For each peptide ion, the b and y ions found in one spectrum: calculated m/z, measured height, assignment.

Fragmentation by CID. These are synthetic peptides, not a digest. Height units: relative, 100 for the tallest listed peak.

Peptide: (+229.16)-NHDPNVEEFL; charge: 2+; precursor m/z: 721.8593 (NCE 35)
[
279.170 3 = y2;
344.213 1 = b1;
404.201 5 = b5++;
453.735 11 = b6++;
481.272 3 = b2;
518.256 15 = b7++;
537.255 2 = y4;
582.778 100 = b8++;
596.299 20 = b3;
656.312 55 = b9++;
693.352 3 = b4;
807.395 3 = b5;
847.420 9 = y7;
906.463 16 = b6;
962.447 1 = y8;
1035.506 7 = b7;
1164.548 4 = b8
]

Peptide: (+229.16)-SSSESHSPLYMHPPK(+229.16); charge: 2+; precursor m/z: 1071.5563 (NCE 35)
[
376.276 60 = y1;
473.328 2 = y2;
491.266 14 = b3;
606.344 2 = y8++;
649.860 2 = y9++;
707.341 2 = b5;
826.427 1 = y12++;
835.396 2 = b13++;
844.400 1 = b6;
869.943 3 = y13++;
883.922 8 = b14++;
913.459 9 = y14++;
931.432 100 = b7;
1001.544 2 = y6;
1028.485 10 = b8;
1114.628 4 = y7;
1141.569 2 = b9;
1211.681 15 = y8;
1298.713 1 = y9;
1304.632 1 = b10;
1651.846 4 = y12;
1766.837 36 = b14
]

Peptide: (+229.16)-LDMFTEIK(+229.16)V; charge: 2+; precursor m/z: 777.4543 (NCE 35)
[
343.254 21 = b1;
458.281 44 = b2;
475.344 21 = y2;
588.428 29 = y3;
589.322 100 = b3;
717.471 12 = y4;
718.915 91 = b8++;
736.390 15 = b4;
818.518 15 = y5;
837.438 6 = b5;
965.587 18 = y6;
966.480 24 = b6;
1079.564 12 = b7;
1096.627 41 = y7;
1211.654 15 = y8
]

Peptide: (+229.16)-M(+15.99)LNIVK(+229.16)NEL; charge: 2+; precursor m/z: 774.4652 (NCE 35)
[
587.375 33 = b6++;
708.918 100 = b8++;
732.445 33 = y4;
831.514 33 = y5;
1171.725 33 = y8
]

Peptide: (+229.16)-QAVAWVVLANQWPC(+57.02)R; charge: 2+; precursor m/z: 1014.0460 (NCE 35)
[
358.229 41 = b1;
429.266 54 = b2;
432.202 23 = y3;
522.756 1 = y8++;
528.334 77 = b3;
572.290 5 = y9++;
599.371 86 = b4;
618.282 23 = y4;
621.824 3 = y10++;
714.864 3 = y11++;
746.340 15 = y5;
750.382 3 = y12++;
785.451 91 = b5;
799.917 3 = y13++;
835.435 4 = y14++;
860.383 51 = y6;
884.519 93 = b6;
931.420 74 = y7;
983.588 88 = b7;
1044.504 69 = y8;
1096.672 46 = b8;
1143.573 100 = y9;
1167.709 28 = b9;
1242.641 81 = y10;
1281.752 9 = b10;
1409.810 22 = b11;
1428.720 76 = y11;
1499.758 89 = y12;
1595.890 19 = b12;
1598.826 28 = y13;
1669.863 39 = y14;
1852.973 7 = b14
]

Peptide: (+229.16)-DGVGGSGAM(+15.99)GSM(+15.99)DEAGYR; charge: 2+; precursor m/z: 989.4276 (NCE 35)
[
345.197 50 = b1;
466.241 25 = y4;
595.283 100 = y5;
1383.572 50 = b13;
1633.658 25 = y17
]

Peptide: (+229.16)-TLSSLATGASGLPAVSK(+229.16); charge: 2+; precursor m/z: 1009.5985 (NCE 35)
[
331.218 3 = b1;
376.276 9 = y1;
444.302 7 = b2;
463.308 19 = y2;
529.824 3 = y9++;
531.334 9 = b3;
558.335 2 = y10++;
562.376 9 = y3;
618.366 14 = b4;
633.413 4 = y4;
730.466 100 = y5;
731.450 41 = b5;
744.435 1 = y14++;
787.951 2 = y15++;
802.487 39 = b6;
843.550 6 = y6;
844.493 2 = y16++;
900.572 25 = y7;
903.535 31 = b7;
960.556 20 = b8;
987.604 69 = y8;
1031.593 23 = b9;
1058.641 14 = y9;
1115.662 31 = y10;
1118.625 21 = b10;
1175.647 14 = b11;
1216.710 31 = y11;
1287.747 31 = y12;
1288.731 69 = b12;
1385.784 2 = b13;
1400.831 8 = y13;
1456.821 5 = b14;
1487.863 8 = y14;
1555.889 10 = b15;
1574.895 8 = y15;
1642.921 4 = b16;
1687.979 2 = y16
]

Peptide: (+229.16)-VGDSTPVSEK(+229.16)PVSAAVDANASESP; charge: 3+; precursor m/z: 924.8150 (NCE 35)
[
490.214 2 = y5;
501.287 2 = b3;
588.319 3 = b4;
604.257 2 = y6;
675.294 9 = y7;
689.367 7 = b5;
729.914 71 = b10++;
786.419 5 = b6;
790.321 7 = y8;
827.974 34 = b12++;
836.441 3 = y15++;
871.490 12 = b13++;
885.488 5 = b7;
889.390 3 = y9;
907.009 19 = b14++;
942.528 22 = b15++;
944.479 2 = y17++;
960.427 2 = y10;
992.062 100 = b16++;
994.013 2 = y18++;
1042.539 7 = y19++;
1049.575 22 = b17++;
1085.094 45 = b18++;
1101.562 3 = b9;
1118.496 3 = y12;
1142.115 31 = b19++;
1177.634 55 = b20++;
1221.150 16 = b21++;
1222.603 7 = y23++;
1285.671 65 = b22++;
1314.617 5 = y14;
1329.187 36 = b23++
]

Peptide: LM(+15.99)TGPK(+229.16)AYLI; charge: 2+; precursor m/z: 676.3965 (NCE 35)
[
245.186 3 = y2;
261.127 7 = b2;
362.174 4 = b3;
408.249 3 = y3;
419.196 2 = b4;
437.257 1 = b6++;
472.775 5 = b7++;
479.286 2 = y4;
495.813 4 = y7++;
516.249 2 = b5;
546.337 35 = y8++;
554.307 27 = b8++;
610.849 100 = b9++;
619.854 71 = y9++;
836.544 2 = y5;
873.507 6 = b6;
933.597 11 = y6;
944.544 11 = b7;
990.619 16 = y7;
1091.666 30 = y8;
1107.607 5 = b8
]

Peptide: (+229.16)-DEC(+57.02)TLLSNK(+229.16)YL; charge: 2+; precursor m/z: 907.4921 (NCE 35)
[
345.197 18 = b1;
474.240 10 = b2;
590.861 3 = y8++;
634.270 7 = b3;
652.423 7 = y3;
735.318 12 = b4;
760.413 49 = b9++;
766.466 11 = y4;
841.945 100 = b10++;
848.402 22 = b5;
853.498 38 = y5;
961.486 21 = b6;
966.582 20 = y6;
1048.518 7 = b7;
1079.666 10 = y7;
1162.561 5 = b8;
1180.714 12 = y8;
1340.745 8 = y9;
1469.787 12 = y10
]

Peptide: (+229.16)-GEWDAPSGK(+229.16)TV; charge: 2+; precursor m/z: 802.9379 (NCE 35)
[
287.192 1 = b1;
416.234 9 = b2;
576.392 1 = y3;
602.314 5 = b3;
633.413 4 = y4;
693.875 17 = b9++;
717.341 100 = b4;
720.445 3 = y5;
744.398 13 = b10++;
788.378 16 = b5;
817.498 24 = y6;
888.535 76 = y7;
972.462 2 = b7;
1003.562 7 = y8;
1029.484 1 = b8;
1189.641 9 = y9
]

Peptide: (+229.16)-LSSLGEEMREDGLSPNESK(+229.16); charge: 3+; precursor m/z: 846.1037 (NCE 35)
[
343.254 14 = b1;
376.276 29 = y1;
402.227 6 = y5++;
430.286 8 = b2;
445.743 4 = y6++;
463.308 18 = y2;
502.285 2 = y7++;
517.318 10 = b3;
530.795 4 = y8++;
588.309 6 = y9++;
592.350 12 = y3;
616.829 14 = b9++;
630.402 10 = b4;
652.830 6 = y10++;
681.350 8 = b10++;
687.424 12 = b5;
706.393 10 = y4;
730.881 12 = y11++;
738.864 100 = b11++;
767.374 22 = b12++;
796.401 69 = y12++;
803.446 47 = y5;
816.466 31 = b6;
823.917 18 = b13++;
860.922 18 = y13++;
867.432 16 = b14++;
890.478 18 = y6;
915.959 8 = b15++;
925.444 4 = y14++;
945.509 31 = b7;
953.954 10 = y15++;
972.980 4 = b16++;
1003.562 8 = y7;
1010.496 10 = y16++;
1037.502 22 = b17++;
1054.012 8 = y17++;
1060.584 61 = y8;
1076.550 6 = b8;
1081.018 10 = b18++;
1097.528 31 = y18++;
1175.611 6 = y9;
1304.653 6 = y10;
1361.693 4 = b10;
1460.754 6 = y11;
1476.720 4 = b11;
1533.742 20 = b12
]

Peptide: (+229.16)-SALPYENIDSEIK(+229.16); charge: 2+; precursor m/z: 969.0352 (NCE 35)
[
317.202 8 = b1;
376.276 13 = y1;
388.239 25 = b2;
489.360 12 = y2;
501.323 51 = b3;
598.376 1 = b4;
618.402 4 = y3;
705.434 54 = y4;
718.877 3 = y10++;
761.440 5 = b5;
820.461 12 = y5;
890.482 17 = b6;
933.545 5 = y6;
1004.525 6 = b7;
1047.588 14 = y7;
1117.609 8 = b8;
1176.631 7 = y8;
1232.636 45 = b9;
1319.668 1 = b10;
1339.694 4 = y9;
1436.747 100 = y10;
1448.711 11 = b11;
1549.831 7 = y11;
1561.795 11 = b12;
1620.868 6 = y12
]